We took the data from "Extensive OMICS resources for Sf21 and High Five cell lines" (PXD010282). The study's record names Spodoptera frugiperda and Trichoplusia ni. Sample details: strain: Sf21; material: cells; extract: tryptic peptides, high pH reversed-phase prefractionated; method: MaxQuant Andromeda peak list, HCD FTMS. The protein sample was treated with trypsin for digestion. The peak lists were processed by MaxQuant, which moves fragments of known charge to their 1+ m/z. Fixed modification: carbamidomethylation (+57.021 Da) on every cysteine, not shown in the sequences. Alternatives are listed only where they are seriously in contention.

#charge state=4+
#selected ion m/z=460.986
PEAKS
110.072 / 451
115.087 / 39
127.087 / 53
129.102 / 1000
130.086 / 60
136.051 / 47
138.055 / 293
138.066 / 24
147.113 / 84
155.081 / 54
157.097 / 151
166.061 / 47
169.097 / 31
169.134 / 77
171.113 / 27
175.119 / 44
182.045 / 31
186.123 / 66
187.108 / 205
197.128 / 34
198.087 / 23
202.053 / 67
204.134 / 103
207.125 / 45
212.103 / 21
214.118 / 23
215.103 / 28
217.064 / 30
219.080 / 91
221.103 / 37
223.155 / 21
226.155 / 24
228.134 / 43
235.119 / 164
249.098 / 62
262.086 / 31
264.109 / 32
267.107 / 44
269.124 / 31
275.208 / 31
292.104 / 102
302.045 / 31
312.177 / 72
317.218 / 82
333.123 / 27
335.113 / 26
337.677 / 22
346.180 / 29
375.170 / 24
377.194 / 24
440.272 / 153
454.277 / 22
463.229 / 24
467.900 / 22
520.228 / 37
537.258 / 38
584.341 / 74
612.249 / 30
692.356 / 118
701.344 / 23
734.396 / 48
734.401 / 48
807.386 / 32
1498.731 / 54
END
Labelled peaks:
y1 147.11
y3 440.27
y5 692.36
y6 807.39
y12 1498.73
b2 215.10
b6(2+) 346.18
y1-H2O 129.10
y1-NH3 130.09
y5-H2O(2+) 337.68
a2 187.11
imm(H) 110.07
Hits:
1. DVKPHNVMIDHDHRK - 99%
Modifications: none; Monoisotopic mass: 1839.9162 Da; Share of listed intensity explained: 45%; Bonds covered: 7 of 14